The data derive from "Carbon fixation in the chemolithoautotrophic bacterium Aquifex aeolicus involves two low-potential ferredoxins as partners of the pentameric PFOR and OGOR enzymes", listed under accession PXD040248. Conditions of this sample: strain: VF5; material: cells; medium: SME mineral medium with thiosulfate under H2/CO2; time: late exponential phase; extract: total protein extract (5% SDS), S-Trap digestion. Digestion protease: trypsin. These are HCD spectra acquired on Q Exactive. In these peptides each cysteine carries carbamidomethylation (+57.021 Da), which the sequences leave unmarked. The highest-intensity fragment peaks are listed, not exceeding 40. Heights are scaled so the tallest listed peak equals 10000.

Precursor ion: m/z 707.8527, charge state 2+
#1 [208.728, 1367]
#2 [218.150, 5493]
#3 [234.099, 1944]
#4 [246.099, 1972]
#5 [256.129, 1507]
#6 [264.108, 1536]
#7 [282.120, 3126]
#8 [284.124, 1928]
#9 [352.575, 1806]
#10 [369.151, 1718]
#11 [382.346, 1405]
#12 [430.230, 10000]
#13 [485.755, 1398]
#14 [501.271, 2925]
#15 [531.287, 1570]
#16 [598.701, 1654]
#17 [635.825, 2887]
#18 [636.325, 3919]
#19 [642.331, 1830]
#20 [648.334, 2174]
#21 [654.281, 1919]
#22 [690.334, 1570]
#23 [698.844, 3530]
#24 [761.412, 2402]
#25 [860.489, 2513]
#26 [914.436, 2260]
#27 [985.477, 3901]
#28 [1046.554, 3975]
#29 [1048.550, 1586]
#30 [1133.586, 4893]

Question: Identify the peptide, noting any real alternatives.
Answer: GSHSGEVLFAPDAK (99%)

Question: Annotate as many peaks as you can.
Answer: 218.150 = y2, 264.108 = b3-H2O, 282.120 = b3, 284.124 = APD internal, 369.151 = b4, 430.230 = y4, 501.271 = y5, 635.825 = y12++, 636.325 = y12++ iso1, 648.334 = y6, 654.281 = b7, 698.844 = parent-H2O++, 761.412 = y7, 860.489 = y8, 914.436 = b9, 985.477 = b10, 1046.554 = y10, 1133.586 = y11

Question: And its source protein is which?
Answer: ATP-dependent Clp protease (clpC, O67325), residues 69 to 82.

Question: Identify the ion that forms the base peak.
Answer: m/z: 430.230 | Ion: y4 | Description: the last 4 residues (PDAK), charge 1+

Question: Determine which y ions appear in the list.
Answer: y2, y4, y5, y6, y7, y8, y10, y11 and y12.

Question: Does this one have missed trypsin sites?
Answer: No.